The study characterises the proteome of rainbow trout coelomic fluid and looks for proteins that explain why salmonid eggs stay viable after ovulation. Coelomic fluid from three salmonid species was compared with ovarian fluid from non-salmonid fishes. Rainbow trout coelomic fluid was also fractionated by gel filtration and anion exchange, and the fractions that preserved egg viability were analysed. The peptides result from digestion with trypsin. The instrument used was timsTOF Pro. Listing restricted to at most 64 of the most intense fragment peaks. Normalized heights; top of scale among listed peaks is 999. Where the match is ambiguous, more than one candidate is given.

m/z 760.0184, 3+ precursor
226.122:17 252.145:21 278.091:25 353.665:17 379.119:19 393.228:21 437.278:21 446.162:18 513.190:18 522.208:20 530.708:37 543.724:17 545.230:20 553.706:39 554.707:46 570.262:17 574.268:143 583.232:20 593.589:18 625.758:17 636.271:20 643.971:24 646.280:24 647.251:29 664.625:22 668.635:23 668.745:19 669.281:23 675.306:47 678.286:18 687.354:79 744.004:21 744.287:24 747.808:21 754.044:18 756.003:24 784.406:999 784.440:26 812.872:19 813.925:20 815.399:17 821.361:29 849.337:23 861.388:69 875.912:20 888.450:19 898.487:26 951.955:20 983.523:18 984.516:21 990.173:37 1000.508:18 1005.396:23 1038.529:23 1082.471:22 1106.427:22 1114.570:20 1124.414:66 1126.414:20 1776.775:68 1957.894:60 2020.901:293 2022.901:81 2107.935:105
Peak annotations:
- 574.268: y4
- 687.354: y5 +L
- 784.406: y6 +P
- 984.516: y8 +SI
- 1776.775: y15
- 2020.901: y17 +PF
- 2107.935: y18 +S
- 545.230: int(PFGEN)
- 646.280: int(PFGENT)
Hits:
#1 GLSPFGENTDM(ox)ESIPLDFHR	90%
PTMs: oxidation on M11
Elemental formula: C99H148N26O34S
Precursor error: -1.7 ppm
Bond coverage: 7 of 19
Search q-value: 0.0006